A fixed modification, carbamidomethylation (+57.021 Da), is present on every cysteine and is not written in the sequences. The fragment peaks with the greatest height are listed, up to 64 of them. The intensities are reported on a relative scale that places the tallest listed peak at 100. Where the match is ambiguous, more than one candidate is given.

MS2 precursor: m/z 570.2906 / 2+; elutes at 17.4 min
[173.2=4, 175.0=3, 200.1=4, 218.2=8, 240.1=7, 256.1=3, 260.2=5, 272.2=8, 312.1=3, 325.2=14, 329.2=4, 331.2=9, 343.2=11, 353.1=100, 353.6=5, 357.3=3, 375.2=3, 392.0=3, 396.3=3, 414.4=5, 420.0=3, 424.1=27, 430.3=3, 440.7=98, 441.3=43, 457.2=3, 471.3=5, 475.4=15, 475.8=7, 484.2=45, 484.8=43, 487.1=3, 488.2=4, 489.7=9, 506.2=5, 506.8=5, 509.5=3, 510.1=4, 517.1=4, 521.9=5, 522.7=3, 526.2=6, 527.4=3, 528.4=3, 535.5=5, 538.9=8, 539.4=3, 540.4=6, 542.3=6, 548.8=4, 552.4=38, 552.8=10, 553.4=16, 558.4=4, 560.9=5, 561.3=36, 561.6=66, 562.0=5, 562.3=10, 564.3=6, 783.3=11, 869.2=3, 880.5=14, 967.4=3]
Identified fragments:
175.0 → y1
272.2 → y2
343.2 → y3
414.4 → y4
471.3 → y5
558.4 → y6
783.3 → y9
880.5 → y10
440.7 → y10++
967.4 → y11
484.2 → y11++
173.2 → b2
260.2 → b3
357.3 → b4
325.2 → y3-H2O
396.3 → y4-H2O
540.4 → y6-H2O
475.4 → y11-H2O++
564.3 → b7-H2O
329.2 → a4
561.6 → precursor-H2O++
Suggested sequence: TASPPAGSGAAPR
Confidence in the match: secure
Precursor mass error: -5.6 ppm | Intensity explained: 41% | Species: Prymnesium parvum | Measured neutral mass: 1138.567 Da | Order not shown by the fragments: T1-A2, P5-G7

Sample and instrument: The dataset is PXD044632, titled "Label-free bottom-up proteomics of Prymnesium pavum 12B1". Species sampled: Prymnesium parvum. enzyme=trypsin. Data were collected with CID fragmentation on Orbitrap Fusion. MS2 resolution: low (0.5 m/z tolerance).